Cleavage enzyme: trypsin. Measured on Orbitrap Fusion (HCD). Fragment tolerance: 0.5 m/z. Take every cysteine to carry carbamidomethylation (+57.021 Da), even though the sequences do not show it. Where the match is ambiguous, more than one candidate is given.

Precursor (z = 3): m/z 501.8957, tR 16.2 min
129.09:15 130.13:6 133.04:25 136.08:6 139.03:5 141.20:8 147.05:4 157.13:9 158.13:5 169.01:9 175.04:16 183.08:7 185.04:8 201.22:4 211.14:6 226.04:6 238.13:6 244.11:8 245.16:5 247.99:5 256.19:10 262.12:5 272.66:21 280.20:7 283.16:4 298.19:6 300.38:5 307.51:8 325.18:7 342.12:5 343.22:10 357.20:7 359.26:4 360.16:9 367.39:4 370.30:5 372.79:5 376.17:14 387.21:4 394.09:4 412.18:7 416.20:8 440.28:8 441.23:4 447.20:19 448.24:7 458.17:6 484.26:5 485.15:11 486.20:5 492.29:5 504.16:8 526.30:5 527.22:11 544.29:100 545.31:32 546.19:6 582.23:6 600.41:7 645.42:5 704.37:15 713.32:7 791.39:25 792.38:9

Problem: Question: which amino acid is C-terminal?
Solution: Arginine (R).

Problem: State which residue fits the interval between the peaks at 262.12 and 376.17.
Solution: The spacing of 114.05 matches asparagine (N), whose residue mass is 114.04.

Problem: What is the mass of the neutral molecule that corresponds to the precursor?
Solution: That works out to 1502.665 Da: (m/z − 1.00728) × 3.

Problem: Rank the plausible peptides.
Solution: SPASCPLSCPANSR
Probability: 0.99
Next best: none

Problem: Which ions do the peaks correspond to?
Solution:
175.04  y1
262.12  y2
376.17  y3
447.20  y4
544.29  y5
272.66  y5 2+
704.37  y6
791.39  y7
185.04  b2
256.19  b3
343.22  b4
713.32  b7
244.11  y2-H2O
526.30  y5-H2O
527.22  y5-NH3
238.13  b3-H2O
325.18  b4-H2O
485.15  b5-H2O
582.23  b6-H2O
157.13  a2 or y1-H2O
448.24  y4 iso1
486.20  b5-H2O iso1
545.31  y5 iso1
792.38  y7 iso1

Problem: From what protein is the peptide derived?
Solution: Fc gamma binding protein (FCGBP, A0A8D1ZJ65), residues 294 to 307.

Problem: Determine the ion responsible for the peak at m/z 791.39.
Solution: For m/z 791.39, the assignment is y7: the last 7 residues (SCPANSR), charge 1+.

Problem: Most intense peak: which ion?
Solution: The peak at m/z 544.29 is the ion y5, which here means the last 5 residues (PANSR), charge 1+.

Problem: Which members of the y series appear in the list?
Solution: y1, y2, y3, y4, y5, y6 and y7.